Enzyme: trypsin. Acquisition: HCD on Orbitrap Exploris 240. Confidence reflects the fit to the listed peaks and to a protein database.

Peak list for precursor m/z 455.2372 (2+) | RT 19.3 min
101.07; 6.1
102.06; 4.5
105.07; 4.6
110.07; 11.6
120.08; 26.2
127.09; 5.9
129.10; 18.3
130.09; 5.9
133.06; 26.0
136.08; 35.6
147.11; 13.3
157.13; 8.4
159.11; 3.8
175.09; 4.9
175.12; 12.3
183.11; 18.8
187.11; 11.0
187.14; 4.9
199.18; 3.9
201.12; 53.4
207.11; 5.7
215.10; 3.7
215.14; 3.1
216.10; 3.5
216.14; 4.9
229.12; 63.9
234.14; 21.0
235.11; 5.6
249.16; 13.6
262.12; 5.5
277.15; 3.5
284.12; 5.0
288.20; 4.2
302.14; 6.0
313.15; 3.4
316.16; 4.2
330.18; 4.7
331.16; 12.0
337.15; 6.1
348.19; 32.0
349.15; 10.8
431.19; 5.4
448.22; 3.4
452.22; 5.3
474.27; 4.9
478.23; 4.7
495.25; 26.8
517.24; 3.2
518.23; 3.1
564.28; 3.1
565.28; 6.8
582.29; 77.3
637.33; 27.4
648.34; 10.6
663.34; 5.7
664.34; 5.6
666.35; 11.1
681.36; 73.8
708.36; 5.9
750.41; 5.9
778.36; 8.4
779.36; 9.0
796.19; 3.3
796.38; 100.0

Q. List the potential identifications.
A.
1. IDVSFNSK | very high

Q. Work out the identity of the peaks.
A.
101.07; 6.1 none
102.06; 4.5 none
105.07; 4.6 none
110.07; 11.6 none
120.08; 26.2 immonium F
127.09; 5.9 none
129.10; 18.3 y(1)-H2O
130.09; 5.9 y(1)-NH3
133.06; 26.0 none
136.08; 35.6 none
147.11; 13.3 y(1)
157.13; 8.4 none
159.11; 3.8 internal-VS-CO
175.09; 4.9 none
175.12; 12.3 none
183.11; 18.8 none
187.11; 11.0 internal-VS
187.14; 4.9 none
199.18; 3.9 none
201.12; 53.4 a(2)
207.11; 5.7 internal-SF-CO
215.10; 3.7 internal-DV
215.14; 3.1 none
216.10; 3.5 none
216.14; 4.9 y(2)-H2O
229.12; 63.9 b(2)
234.14; 21.0 y(2)
235.11; 5.6 internal-SF
249.16; 13.6 none
262.12; 5.5 internal-FN
277.15; 3.5 none
284.12; 5.0 internal-DVS-H2O
288.20; 4.2 none
302.14; 6.0 internal-DVS
313.15; 3.4 none
316.16; 4.2 none
330.18; 4.7 y(3)-H2O
331.16; 12.0 y(3)-NH3
337.15; 6.1 none
348.19; 32.0 y(3)
349.15; 10.8 internal-SFN
431.19; 5.4 none
448.22; 3.4 internal-VSFN
452.22; 5.3 none
474.27; 4.9 none
478.23; 4.7 y(4)-NH3
495.25; 26.8 y(4)
517.24; 3.2 none
518.23; 3.1 none
564.28; 3.1 y(5)-H2O
565.28; 6.8 none
582.29; 77.3 y(5)
637.33; 27.4 none
648.34; 10.6 none
663.34; 5.7 y(6)-H2O
664.34; 5.6 none
666.35; 11.1 none
681.36; 73.8 y(6)
708.36; 5.9 none
750.41; 5.9 none
778.36; 8.4 none
779.36; 9.0 y(7)-NH3
796.19; 3.3 none
796.38; 100.0 y(7)

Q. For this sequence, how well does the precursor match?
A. The theoretical value, m/z 455.2374, yields a relative error of -0.5 ppm.

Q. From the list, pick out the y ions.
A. y1, y2, y3, y4, y5, y6 and y7.